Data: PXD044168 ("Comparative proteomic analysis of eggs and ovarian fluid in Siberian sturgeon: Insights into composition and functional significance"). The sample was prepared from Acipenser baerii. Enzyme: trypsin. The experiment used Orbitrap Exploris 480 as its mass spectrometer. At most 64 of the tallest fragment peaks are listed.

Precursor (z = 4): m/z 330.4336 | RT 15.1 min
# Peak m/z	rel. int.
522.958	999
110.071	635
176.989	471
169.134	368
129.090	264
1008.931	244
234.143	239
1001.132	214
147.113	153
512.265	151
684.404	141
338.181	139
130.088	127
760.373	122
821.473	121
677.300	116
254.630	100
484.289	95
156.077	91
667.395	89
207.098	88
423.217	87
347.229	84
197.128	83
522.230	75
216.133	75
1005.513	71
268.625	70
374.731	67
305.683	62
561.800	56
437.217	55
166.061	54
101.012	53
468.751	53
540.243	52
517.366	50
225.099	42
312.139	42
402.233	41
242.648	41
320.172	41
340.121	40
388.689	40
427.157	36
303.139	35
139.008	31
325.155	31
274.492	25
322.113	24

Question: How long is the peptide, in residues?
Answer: 12 amino acid residues.

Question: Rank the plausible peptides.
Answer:
- VPVSDHSLHLSK (confidence 99%)

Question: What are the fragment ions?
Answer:
imm H	110.071
y1-NH3	130.088
y1	147.113
a2	169.134
b2	197.128
y2-H2O	216.133
y2	234.143
y4(2+)	242.648
y7(3+)	274.492
internal HSL-H2O	320.172
internal HSL	338.181
y3	347.229
y7-H2O(2+)	402.233
internal SDHS	427.157
y8(2+)	468.751
y4	484.289
y9(2+)	512.265
y10(2+)	561.800
y6	684.404
y9-H2O	1005.513

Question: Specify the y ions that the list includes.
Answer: y1, y2, y3, y4, y6, y7, y8, y9 and y10.

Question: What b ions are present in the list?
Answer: b2.